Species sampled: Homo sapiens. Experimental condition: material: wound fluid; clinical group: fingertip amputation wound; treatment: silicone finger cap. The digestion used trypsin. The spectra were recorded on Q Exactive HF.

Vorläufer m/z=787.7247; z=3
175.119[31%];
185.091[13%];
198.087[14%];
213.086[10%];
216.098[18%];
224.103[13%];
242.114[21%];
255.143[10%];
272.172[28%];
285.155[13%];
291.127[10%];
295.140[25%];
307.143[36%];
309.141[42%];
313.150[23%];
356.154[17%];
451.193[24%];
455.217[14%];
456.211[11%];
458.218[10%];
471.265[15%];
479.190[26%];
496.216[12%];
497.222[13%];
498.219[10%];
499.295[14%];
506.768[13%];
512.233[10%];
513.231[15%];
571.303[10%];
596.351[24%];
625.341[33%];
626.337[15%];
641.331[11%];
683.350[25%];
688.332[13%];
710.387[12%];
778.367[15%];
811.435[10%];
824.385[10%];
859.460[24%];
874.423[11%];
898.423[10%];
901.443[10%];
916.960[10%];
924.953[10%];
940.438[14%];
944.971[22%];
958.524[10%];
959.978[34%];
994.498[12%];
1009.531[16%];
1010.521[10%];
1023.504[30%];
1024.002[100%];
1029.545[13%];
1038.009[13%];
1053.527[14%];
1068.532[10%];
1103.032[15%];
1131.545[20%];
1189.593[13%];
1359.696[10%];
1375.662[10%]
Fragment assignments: {"175.119": "y1", "255.143": "y2-NH3", "272.172": "y2", "356.154": "b4-H2O", "455.217": "b5-H2O", "456.211": "b5-NH3", "471.265": "y4", "625.341": "y6", "811.435": "y7", "874.423": "b9", "901.443": "y15++", "944.971": "y16++", "994.498": "y17++", "1038.009": "y18++", "1131.545": "b11"}
Best candidate: ASQSVSSNLAWYQQK(cm)PGQAPR
Conf.: likely, 70%
Other possibilities: none
Observed mass: 2360.152 Da